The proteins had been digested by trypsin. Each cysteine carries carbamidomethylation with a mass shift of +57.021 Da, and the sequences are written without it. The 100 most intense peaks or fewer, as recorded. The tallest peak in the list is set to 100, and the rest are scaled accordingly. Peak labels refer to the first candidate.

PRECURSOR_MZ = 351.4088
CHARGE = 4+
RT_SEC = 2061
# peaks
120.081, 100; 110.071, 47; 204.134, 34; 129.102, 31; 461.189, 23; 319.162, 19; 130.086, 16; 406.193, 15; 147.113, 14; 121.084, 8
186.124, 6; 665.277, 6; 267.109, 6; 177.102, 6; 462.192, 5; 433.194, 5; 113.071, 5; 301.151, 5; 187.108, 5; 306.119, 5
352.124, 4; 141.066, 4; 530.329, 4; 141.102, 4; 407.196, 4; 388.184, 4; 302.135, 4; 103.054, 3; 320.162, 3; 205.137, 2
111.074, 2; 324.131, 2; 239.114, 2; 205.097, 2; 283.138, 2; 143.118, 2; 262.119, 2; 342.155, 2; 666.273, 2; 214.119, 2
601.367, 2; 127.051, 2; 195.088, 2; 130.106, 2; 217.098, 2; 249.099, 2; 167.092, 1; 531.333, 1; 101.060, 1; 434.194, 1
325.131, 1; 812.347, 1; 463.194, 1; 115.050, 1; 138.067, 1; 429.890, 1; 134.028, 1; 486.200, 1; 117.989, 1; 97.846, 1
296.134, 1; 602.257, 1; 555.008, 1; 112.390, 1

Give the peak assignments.
110.07 H immonium
111.07 H immonium 13C
120.08 F immonium
121.08 F immonium 13C
129.10 y1-H2O
130.09 y1-NH3
130.11 y1-H2O 13C
147.11 y1
177.10 internal FG-CO
186.12 y2-H2O
187.11 y2-NH3
195.09 y4-NH3^2+
204.13 y2
205.10 internal FG
205.14 y2 13C
239.11 a2
249.10 b2-H2O
262.12 internal FN
267.11 b2
301.15 y3-H2O
302.14 y3-NH3
306.12 b3-H2O
319.16 y3
324.13 b3
342.16 internal GHF
388.18 y4-H2O
406.19 y4
407.20 y4 13C
433.19 a4
434.19 a4 13C
461.19 b4
462.19 b4 13C
463.19 b4 13C2
665.28 b6
812.35 b7

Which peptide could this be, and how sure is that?
1. HEGHFGFNASN[+0.9840]GK - 0.99